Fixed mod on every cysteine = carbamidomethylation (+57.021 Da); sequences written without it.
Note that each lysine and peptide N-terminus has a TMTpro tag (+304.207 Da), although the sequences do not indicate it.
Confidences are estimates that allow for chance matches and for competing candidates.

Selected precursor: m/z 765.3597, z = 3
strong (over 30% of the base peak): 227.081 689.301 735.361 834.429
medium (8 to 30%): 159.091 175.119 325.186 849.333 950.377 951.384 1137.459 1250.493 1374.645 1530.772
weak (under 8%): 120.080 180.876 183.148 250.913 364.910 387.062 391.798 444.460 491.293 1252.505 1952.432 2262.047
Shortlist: {"WEDVPINWTCPECGAR": 0.99}
Modifications: only the fixed ones | Chemical formula: C94[13C]7H149N25[15N]2O30S2 | Theoretical neutral mass: 2293.0581 Da | Intensity explained: 59% | Bond coverage: 8 of 15 | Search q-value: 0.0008 | Order taken from the database: E2-D3, P5-I6, N7-W8, P11-A15
Ion assignments: 175.119 (y1) | 689.301 (y6) | 849.333 (y7) | 950.377 (y8) | 1250.493 (y10) | 491.293 (b1) | 735.361 (b3) | 834.429 (b4) | 325.186 (PIN internal) | 159.091 (immonium W)

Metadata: Enzymatic digestion was performed using trypsin. MS/MS acquired on Orbitrap Exploris 480. Multiply charged fragments may be listed at their singly charged m/z, since the data were charge-deconvoluted.